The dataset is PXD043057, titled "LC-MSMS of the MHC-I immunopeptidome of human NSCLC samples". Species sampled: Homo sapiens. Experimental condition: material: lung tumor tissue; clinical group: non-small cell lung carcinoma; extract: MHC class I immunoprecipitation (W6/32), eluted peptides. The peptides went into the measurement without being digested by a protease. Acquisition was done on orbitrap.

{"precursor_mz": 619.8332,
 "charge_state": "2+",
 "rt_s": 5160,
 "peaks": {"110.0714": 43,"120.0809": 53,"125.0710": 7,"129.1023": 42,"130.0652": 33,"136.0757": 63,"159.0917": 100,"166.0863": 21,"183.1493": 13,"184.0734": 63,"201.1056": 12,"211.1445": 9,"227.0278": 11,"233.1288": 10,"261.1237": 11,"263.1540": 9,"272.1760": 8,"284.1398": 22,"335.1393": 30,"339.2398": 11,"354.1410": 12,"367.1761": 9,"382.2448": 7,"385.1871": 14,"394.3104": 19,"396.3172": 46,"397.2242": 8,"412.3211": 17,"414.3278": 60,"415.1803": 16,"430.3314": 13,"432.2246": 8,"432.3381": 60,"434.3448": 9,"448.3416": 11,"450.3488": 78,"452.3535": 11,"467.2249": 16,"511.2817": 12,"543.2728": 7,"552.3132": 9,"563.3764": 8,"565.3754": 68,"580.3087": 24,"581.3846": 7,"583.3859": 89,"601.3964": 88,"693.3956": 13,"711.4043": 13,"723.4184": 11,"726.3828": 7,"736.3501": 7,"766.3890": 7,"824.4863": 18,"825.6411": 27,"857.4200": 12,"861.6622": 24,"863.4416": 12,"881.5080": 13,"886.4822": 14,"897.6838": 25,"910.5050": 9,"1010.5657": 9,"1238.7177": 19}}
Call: MPWILTDHIL - 0.90
Chemical formula: C59H91N13O14S | Monoisotopic mass: 1237.6529 Da | Precursor error: -0.9 ppm | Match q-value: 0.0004 | Precursor neutral mass: 1237.652 Da | Order taken from the database: M1-P2, L5-D7, H8-L10
Marked peaks: y3 +HIL at 382.2448, y6 +LTD at 711.4043, y7 +I at 824.4863, y8 +W at 1010.5657, b3 +MPW at 415.1803, b7 at 857.4200, y5-H2O at 580.3087, y6-H2O at 693.3956, a2 at 201.1056, immonium H at 110.0714, immonium W at 159.0917